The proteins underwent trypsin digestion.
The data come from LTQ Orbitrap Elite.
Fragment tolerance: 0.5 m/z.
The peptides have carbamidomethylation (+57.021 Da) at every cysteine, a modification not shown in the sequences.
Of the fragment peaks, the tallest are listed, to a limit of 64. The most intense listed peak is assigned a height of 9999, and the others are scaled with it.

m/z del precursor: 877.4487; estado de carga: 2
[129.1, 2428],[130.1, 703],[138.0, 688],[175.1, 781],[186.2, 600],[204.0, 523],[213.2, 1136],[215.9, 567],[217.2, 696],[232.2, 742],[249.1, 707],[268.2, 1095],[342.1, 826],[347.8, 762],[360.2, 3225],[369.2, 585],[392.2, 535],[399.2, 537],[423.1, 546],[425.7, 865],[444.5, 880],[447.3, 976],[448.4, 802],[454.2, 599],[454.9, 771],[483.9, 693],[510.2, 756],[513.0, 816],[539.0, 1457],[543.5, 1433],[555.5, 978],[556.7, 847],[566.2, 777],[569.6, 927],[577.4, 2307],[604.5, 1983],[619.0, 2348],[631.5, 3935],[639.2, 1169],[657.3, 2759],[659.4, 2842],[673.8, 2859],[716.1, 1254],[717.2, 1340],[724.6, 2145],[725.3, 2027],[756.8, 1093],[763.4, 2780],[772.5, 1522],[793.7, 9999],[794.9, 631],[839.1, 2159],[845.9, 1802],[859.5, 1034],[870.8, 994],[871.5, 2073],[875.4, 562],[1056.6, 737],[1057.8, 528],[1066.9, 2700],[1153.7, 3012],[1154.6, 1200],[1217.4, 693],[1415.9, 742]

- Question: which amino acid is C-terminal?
  The residue is arginine (R).

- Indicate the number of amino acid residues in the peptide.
  Residue count: 16.

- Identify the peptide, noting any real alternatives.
  KLPDM[Oxidation]PGQVDNPLTGR
Probability correct: 0.99

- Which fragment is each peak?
  y1 175.1
y2 232.2
y5 543.5
y6 657.3
y7 772.5
y8 871.5
y10 1056.6
y11 1153.7
y11(2+) 577.4
y13 1415.9
b4 454.2
y10 isotope 1057.8
y11 isotope 1154.6

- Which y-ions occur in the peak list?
  y1, y2, y5, y6, y7, y8, y10, y11 and y13.